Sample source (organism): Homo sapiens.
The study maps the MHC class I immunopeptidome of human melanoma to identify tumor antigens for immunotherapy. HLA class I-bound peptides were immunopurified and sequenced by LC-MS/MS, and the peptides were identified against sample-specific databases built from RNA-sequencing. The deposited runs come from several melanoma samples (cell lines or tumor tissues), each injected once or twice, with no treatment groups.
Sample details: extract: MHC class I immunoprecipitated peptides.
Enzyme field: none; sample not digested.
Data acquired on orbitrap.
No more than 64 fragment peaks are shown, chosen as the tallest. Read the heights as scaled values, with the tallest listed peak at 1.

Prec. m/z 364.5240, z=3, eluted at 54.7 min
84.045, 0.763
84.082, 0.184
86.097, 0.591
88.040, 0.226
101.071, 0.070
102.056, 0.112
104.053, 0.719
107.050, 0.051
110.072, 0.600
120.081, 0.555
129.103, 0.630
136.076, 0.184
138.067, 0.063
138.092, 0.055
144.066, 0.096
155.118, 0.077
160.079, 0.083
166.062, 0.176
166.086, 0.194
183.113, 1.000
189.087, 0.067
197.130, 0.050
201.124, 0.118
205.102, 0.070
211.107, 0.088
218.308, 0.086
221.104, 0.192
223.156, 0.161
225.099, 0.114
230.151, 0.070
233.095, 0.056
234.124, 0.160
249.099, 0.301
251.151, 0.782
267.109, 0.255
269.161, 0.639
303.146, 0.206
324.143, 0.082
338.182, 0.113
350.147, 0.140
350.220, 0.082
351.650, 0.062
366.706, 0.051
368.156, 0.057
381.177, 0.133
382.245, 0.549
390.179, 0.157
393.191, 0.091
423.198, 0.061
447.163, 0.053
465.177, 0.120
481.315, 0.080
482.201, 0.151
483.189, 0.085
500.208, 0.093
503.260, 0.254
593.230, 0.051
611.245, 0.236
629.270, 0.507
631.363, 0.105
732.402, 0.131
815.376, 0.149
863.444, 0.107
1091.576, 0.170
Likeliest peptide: EVMTKLSHF
Posterior probability: 99%
Chemical formula: C49H78N12O14S | Precursor error: +1.9 ppm | Explained intensity: 37% | Backbone bonds with an ion: 7 of 8 | Protein match: Hydroxylysine kinase (HYKK, A2RU49) | Location: 210-218 | Organism: Homo sapiens | Neutral mass: 1090.550 Da | Residues the ladder does not order: E1-V2
Assignments: imm. E-H2O at 84.045, imm. K-NH3 at 84.082, imm. L/I at 86.097, a1 at 102.056, imm. M at 104.053, imm. H at 110.072, imm. F at 120.081, y1 at 166.086, a2 at 201.124, b2-H2O at 211.107, y2 at 303.146, int(LSH) at 338.182, y6++ at 366.706, y3 at 390.179, y4 at 503.260, y5 at 631.363, y6 at 732.402, y7 at 863.444
Probable second peptide in the scan: EHTDQVLHL, charge 3, m/z 364.52; its peaks: b2 at 267.109, y2 at 269.161, b3 at 368.156, y3 at 382.245, y4 at 481.315, b5 at 611.245